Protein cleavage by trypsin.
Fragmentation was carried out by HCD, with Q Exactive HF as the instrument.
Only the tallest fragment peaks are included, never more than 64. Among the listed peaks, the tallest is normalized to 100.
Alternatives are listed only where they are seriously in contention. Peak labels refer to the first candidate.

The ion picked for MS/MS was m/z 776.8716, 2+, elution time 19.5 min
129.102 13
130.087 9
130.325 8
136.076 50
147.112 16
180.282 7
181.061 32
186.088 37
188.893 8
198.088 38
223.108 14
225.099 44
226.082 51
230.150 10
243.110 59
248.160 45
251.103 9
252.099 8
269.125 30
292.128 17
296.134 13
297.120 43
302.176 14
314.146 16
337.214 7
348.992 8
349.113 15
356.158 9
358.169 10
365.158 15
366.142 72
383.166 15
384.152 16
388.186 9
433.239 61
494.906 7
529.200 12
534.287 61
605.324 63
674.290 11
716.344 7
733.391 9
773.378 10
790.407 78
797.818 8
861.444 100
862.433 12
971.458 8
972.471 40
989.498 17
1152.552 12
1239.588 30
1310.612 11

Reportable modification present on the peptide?
None.

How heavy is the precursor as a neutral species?
From (m/z − 1.00728) × 2 we get 1551.729 Da.

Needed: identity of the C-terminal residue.
Lysine, symbol K.

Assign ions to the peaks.
y1 +K 147.112
y2 +T 248.160
y4 +GQ 433.239
y5 +T 534.287
y6 +A 605.324
y7 +Q 733.391
y8 +G 790.407
y9 +A 861.444
y10 +Q 989.498
y11 +Y 1152.552
y12 +S 1239.588
y13 +A 1310.612
b2 +QN 243.110
b3 +A 314.146
y1-H2O 129.102
y1-NH3 130.087
y2-H2O 230.150
y7-NH3 716.344
y8-NH3 773.378
y10-NH3 972.471
b2-H2O 225.099
b2-NH3 226.082
b3-H2O 296.134
b3-NH3 297.120
b4-H2O 383.166
b4-NH3 384.152
b6-H2O 674.290
int. NA 186.088
int. SY-CO 223.108
int. SY 251.103
int. YQ 292.128
int. GQAT 358.169
immonium Y 136.076

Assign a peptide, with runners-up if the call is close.
- QNASYQAGQATGQTK | 99%